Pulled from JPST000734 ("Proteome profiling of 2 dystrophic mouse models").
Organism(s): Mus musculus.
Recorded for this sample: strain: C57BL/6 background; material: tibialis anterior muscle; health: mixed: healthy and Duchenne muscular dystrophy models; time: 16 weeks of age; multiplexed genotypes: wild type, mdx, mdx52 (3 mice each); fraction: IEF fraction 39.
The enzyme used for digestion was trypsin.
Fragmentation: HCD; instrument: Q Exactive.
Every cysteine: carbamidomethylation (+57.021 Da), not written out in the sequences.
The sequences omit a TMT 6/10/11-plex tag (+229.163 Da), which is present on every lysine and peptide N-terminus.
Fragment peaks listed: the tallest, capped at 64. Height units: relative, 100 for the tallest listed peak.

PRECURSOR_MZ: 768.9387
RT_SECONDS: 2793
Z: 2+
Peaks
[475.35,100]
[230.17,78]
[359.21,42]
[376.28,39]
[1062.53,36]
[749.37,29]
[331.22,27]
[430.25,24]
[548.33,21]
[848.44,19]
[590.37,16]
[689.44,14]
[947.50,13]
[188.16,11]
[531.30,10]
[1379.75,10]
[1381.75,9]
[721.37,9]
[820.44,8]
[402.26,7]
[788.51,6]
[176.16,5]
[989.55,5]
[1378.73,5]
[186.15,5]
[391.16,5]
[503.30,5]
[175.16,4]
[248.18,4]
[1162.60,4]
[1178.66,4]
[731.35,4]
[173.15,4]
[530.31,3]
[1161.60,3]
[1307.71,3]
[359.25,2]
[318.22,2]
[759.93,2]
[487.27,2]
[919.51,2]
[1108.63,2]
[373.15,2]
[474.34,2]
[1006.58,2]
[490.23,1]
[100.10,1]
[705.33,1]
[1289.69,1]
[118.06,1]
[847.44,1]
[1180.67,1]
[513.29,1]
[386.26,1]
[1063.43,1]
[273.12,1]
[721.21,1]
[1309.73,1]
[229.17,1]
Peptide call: EATW[Dioxidation]VVDVK, probability 0.90
Modified residues: dioxidation on W4; Elemental formula: C64[13C]8H115N13[15N]2O21; Monoisotopic mass: 1535.8601 Da; Precursor error: +1.8 ppm; Cleavages seen: 8 of 8; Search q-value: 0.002; Protein: Sterol carrier protein 2 (Scp2, P32020); Position in protein: 471-479; Taxon: Mus musculus; Order not fixed by the main ion series: none
Fragment matches: y1 = 376.28 | y2 = 475.35 | y3 = 590.37 | y4 = 689.44 | y5 = 788.51 | y6 = 1006.58 | y8 = 1178.66 | b1 = 359.21 | b2 = 430.25 | b3 = 531.30 | b4 = 749.37 | b5 = 848.44 | b6 = 947.50 | b7 = 1062.53 | b8 = 1161.60 | y1-NH3 = 359.25 | y6-NH3 = 989.55 | b3-H2O = 513.29 | b4-H2O = 731.35 | a1 = 331.22 | a2 = 402.26 | a3 = 503.30 | a4 = 721.37 | a5 = 820.44 | a6 = 919.51 | parent-H2O²⁺ = 759.93 | internal-ATW[Dioxidation]-H2O = 373.15 | internal-ATW[Dioxidation] = 391.16 | internal-ATW[Dioxidation]V = 490.23 | intact tag = 230.17 | b8 iso1 = 1162.60